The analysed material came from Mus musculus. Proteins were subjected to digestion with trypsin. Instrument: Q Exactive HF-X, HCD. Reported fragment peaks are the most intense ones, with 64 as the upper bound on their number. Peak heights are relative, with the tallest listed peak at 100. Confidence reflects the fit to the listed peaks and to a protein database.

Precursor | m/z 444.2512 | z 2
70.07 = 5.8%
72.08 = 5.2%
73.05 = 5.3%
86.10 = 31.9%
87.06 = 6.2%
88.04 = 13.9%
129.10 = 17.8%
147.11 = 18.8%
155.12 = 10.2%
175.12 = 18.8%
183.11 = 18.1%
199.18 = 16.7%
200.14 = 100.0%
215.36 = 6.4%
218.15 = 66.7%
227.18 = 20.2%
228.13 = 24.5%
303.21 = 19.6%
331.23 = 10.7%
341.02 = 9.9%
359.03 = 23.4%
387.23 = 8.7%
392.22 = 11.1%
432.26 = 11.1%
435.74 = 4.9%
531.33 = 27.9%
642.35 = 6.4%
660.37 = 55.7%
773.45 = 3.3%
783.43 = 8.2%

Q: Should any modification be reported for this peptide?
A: No, none.

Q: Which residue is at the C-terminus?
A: R (arginine).

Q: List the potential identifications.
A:
#1 NLEVEKR - 99%

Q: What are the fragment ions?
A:
imm. V 72.08
imm. L/I 86.10
a1 87.06
y1 175.12
a2 200.14
b2 228.13
y2 303.21
y6^2 387.23
y3 432.26
precursor-NH3^2 435.74
y4 531.33
y5-H2O 642.35
y5 660.37
y6 773.45